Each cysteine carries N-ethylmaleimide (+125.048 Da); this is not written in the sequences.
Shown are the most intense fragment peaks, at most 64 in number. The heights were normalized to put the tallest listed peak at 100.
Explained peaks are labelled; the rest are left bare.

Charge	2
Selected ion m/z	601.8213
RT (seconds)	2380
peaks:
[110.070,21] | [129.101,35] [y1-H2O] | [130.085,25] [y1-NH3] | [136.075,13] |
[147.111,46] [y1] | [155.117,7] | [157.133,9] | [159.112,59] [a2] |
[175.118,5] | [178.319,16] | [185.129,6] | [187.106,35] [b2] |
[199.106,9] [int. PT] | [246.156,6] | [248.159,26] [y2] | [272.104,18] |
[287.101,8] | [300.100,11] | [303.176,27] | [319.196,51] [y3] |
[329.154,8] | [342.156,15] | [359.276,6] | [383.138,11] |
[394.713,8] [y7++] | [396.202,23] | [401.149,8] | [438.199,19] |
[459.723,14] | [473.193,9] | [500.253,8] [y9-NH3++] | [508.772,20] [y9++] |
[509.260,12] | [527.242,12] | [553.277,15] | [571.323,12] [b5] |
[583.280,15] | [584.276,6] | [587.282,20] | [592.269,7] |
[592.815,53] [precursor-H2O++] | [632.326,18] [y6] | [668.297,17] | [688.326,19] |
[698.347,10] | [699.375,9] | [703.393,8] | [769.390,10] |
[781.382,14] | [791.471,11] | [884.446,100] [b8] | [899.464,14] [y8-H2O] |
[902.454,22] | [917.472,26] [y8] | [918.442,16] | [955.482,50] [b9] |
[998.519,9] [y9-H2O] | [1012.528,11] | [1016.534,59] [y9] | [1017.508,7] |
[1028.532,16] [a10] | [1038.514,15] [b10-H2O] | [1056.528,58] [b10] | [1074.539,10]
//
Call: SVVERPTDATK (99%)
PTMs: none | Formula: C50H87N15O19 | Calculated mass: 1201.6303 Da | Error: -1.8 ppm | Matched intensity: 59% | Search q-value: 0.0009 | Measured neutral mass: 1201.628 Da | Peptide ends: one end was not made by the enzyme

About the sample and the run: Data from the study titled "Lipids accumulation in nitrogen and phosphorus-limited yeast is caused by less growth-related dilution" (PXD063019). The study's record names Yarrowia lipolytica and Rhodotorula toruloides. Sample details: strain: IFO0880; material: cells; method: label-free data-dependent acquisition, Orbitrap Fusion Lumos. The digesting enzyme was trypsin. Tandem mass spectra were obtained by HCD.